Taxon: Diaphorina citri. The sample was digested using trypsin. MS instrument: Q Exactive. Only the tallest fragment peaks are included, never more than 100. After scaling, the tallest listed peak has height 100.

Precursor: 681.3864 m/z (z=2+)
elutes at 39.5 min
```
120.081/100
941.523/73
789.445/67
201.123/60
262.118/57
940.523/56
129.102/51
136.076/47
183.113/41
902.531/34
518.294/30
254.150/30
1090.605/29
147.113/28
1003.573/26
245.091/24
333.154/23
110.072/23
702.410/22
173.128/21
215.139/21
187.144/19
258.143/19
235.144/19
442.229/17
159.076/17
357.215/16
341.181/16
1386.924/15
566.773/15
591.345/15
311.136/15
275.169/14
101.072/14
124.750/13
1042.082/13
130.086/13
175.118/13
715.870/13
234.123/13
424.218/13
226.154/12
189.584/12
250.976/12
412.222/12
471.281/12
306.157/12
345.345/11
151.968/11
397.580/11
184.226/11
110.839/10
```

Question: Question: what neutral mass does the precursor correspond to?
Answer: The calculation (m/z − 1.00728) × 2 returns 1360.758 Da.

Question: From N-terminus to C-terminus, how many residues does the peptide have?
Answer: Its length is 14 residues.

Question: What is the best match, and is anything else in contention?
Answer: LSASTLSAITAAQK (prob. 0.99)

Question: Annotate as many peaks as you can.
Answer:
- 101.072: immonium Q
- 129.102: y1-H2O
- 130.086: y1-NH3
- 147.113: y1
- 173.128: a2
- 183.113: b2-H2O
- 201.123: b2
- 254.150: b3-H2O
- 258.143: y2-NH3
- 275.169: y2
- 341.181: b4-H2O
- 357.215: int. AITA
- 442.229: b5-H2O
- 518.294: y5
- 702.410: y7
- 789.445: y8
- 902.531: y9
- 1003.573: y10
- 1090.605: y11

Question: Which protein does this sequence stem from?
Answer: Electron transfer flavoprotein subunit alpha, mitochondrial-like (LOC108252499, A0A1S4ECV3), residues 38 to 51.

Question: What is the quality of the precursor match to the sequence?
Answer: The deviation from the calculated m/z of 681.3854 is +1.5 ppm.

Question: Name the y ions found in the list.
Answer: y1, y2, y5, y7, y8, y9, y10 and y11.

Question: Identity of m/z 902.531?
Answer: m/z 902.531 is labelled y9, which refers to the last 9 residues (LSAITAAQK), charge 1+.